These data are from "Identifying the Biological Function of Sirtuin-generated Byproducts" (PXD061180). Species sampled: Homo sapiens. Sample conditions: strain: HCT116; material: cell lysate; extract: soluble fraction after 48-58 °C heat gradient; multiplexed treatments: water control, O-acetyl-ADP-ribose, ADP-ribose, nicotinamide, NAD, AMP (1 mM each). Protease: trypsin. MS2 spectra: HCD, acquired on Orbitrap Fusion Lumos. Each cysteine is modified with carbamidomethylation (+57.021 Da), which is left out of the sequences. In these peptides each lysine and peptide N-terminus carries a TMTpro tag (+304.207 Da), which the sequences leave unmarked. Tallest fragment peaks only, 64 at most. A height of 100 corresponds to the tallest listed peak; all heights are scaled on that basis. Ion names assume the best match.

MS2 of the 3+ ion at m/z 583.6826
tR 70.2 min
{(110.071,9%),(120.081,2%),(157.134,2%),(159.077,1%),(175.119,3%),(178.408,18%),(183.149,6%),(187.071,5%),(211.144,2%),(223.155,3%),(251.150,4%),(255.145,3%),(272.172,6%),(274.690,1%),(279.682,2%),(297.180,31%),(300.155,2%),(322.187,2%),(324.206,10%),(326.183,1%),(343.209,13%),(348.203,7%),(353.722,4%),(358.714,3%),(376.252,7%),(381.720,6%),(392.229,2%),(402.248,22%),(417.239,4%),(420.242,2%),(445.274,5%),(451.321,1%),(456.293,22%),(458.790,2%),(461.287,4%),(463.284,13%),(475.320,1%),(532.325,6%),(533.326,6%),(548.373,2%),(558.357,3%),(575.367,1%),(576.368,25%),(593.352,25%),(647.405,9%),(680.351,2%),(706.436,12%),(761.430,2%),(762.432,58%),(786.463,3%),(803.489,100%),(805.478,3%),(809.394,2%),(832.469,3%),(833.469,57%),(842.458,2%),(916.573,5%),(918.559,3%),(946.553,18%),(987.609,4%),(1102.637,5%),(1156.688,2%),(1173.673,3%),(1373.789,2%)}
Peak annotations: y_7+ = 803.489; b_5+ = 762.432; b_6+ = 833.469; y_5++ = 297.180; b_3+ = 576.368; y_5+ = 593.352; y_7++ = 402.248; y_4+ = 456.293; b_7+ = 946.553; b_2+ = 463.284; y_3+ = 343.209; y_6+ = 706.436; imm(H) = 110.071; b_4+ = 647.405; internal PLH = 348.203; b_1+ = 376.252; y_2+ = 272.172; internal LP-CO = 183.149; internal PLHIA = 532.325; internal AD = 187.071; y_8+ = 916.573; y_10+ = 1102.637; b_2-H2O+ = 445.274; internal LPLH = 461.287; internal LH = 251.150; y_9+ = 987.609; y_6++ = 353.722; y_11+ = 1173.673; y_2-NH3+ = 255.145; a_7+ = 918.559; a_6+ = 805.478; internal LH-CO = 223.155; b_3-H2O+ = 558.357; y_7-NH3+ = 786.463; y_1+ = 175.119; b_9+ = 1156.688; a_3+ = 548.373; internal LAD = 300.155; y_8++ = 458.790; internal LP = 211.144; internal HIA = 322.187; y_13+ = 1373.789; internal AD-CO = 159.077; y_3-NH3+ = 326.183
Rank 1: ASLADALPLHIAPR
P(correct): 99%
Modified residues: only the fixed ones | Formula: C73[13C]7H134N20[15N]2O21 | Calculated mass: 1748.0269 Da | Precursor error: -0.6 ppm | Share of listed intensity explained: 88% | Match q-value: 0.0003 | Protein match: E3 ubiquitin-protein ligase ZNRF1 (ZNRF1, Q8ND25) | Residues: 122-135 | Measured neutral mass: 1748.026 Da | Residues the ladder does not order: none